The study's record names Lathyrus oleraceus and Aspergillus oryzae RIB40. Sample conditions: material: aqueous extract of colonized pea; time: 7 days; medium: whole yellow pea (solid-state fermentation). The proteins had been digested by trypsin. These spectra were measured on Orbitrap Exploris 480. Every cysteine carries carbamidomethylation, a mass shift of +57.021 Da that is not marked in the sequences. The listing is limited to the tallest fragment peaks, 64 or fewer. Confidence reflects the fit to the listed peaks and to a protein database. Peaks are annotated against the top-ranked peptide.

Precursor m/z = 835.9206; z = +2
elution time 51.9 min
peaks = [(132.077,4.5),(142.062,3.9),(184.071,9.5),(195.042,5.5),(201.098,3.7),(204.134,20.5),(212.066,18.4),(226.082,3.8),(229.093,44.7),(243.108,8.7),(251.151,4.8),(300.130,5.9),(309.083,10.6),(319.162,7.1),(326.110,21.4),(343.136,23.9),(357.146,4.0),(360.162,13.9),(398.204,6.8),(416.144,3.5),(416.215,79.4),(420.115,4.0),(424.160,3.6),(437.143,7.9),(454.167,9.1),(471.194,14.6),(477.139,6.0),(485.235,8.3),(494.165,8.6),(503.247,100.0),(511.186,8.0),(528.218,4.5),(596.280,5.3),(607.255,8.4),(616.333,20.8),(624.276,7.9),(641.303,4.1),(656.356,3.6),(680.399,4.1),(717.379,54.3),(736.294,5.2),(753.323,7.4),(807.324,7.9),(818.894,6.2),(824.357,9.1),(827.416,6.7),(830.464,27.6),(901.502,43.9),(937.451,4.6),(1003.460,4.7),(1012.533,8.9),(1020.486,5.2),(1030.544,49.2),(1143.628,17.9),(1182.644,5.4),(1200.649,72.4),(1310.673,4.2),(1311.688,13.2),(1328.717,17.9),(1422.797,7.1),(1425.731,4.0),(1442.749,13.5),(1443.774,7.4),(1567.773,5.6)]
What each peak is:
  503.247 y5
  416.215 y4
  1200.649 y12
  717.379 y7
  1030.544 y10
  229.093 b2
  901.502 y9
  830.464 y8
  343.136 b3
  326.110 b3-NH3
  616.333 y6
  204.134 y2
  212.066 b2-NH3
  1328.717 y13
  1143.628 y11
  471.194 b4
  1442.749 y14
  1311.688 y13-NH3
  454.167 b4-NH3
  824.357 b8-NH3
  1012.533 y10-H2O
  243.108 int. NQ
  485.235 y5-H2O
  511.186 b5-NH3
  624.276 b6-NH3
  753.323 b7-NH3
  319.162 y3
  398.204 y4-H2O
  827.416 prec-NH3 2+
  300.130 int. NQG
  1182.644 y12-H2O
  528.218 b5
  641.303 b6
  1425.731 y14-NH3
  201.098 a2
Top hit: NNNQGLEALTISPDGK - 99%
Modified residues: none | Chemical formula: C69H115N21O27 | Monoisotopic mass: 1669.8271 Da | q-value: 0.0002 | From protein: DNA, SC005 (AO090005001347, Q2UQ90) | Residues: 297-312 | Observed mass: 1669.827 Da | Stretches of unproven order: G15-K16